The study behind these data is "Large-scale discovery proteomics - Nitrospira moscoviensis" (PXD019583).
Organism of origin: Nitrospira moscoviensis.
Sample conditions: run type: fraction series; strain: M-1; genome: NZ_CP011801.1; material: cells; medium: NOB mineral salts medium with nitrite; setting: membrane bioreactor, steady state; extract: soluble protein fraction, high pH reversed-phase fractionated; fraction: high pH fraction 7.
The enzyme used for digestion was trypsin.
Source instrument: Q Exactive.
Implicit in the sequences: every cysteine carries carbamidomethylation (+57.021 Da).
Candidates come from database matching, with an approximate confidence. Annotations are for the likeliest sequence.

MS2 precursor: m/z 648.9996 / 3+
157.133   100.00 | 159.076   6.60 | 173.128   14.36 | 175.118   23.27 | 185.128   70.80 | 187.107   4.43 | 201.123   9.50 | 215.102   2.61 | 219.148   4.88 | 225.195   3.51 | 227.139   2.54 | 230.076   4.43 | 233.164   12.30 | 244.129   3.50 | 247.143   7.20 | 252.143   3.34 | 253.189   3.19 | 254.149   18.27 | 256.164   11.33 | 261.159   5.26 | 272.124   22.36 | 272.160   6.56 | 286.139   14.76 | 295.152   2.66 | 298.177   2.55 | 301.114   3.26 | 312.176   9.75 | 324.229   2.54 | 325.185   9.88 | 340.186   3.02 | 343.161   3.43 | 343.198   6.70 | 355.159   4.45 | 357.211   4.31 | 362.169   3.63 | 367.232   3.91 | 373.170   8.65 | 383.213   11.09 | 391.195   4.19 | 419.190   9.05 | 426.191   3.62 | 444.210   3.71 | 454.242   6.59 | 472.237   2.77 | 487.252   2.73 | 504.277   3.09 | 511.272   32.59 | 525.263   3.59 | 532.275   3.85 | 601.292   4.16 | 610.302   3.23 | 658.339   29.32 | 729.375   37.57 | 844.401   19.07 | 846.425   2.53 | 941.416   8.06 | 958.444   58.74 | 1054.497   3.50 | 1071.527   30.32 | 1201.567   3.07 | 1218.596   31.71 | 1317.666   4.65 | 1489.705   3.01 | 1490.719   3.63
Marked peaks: 175.118 is y1 +R, 312.176 is y2 +H, 383.213 is y3 +A, 511.272 is y5 +GA, 658.339 is y6 +F, 729.375 is y7 +A, 844.401 is y8 +D, 958.444 is y9 +N, 1071.527 is y10 +I, 1218.596 is y11 +F, 1317.666 is y12 +V, 1489.705 is y14 +GD, 185.128 is b2 +AL, 256.164 is b3 +A, 343.198 is b4 +S, 295.152 is y2-NH3, 941.416 is y9-NH3, 1054.497 is y10-NH3, 1201.567 is y11-NH3, 601.292 is y11-NH3++, 325.185 is b4-H2O, 157.133 is a2, 159.076 is AS internal, 173.128 is SL-CO internal, 187.107 is DV-CO internal, 201.123 is SL internal, 215.102 is DV internal, 219.148 is VF-CO internal, 230.076 is ND internal, 233.164 is FI-CO internal, 247.143 is VF internal, 254.149 is LAS-H2O internal, 261.159 is FI internal, 272.124 is GDV internal, 272.160 is LAS internal, 286.139 is LGD internal, 301.114 is NDA internal, 343.161 is IND internal, 362.169 is DVF internal, 373.170 is SLGD internal, 419.190 is GDVF internal, 1490.719 is y14 iso1
Likeliest peptide: ALASLGDVFINDAFGAAHR (0.99)
Modifications: none
Molecular formula: C87H133N25O26
Theoretical neutral mass: 1943.9854 Da
Intensity explained: 90%
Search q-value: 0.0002
Neutral mass: 1943.977 Da
Residues whose order the peaks leave open: A1-L2, G6-D7, G15-A16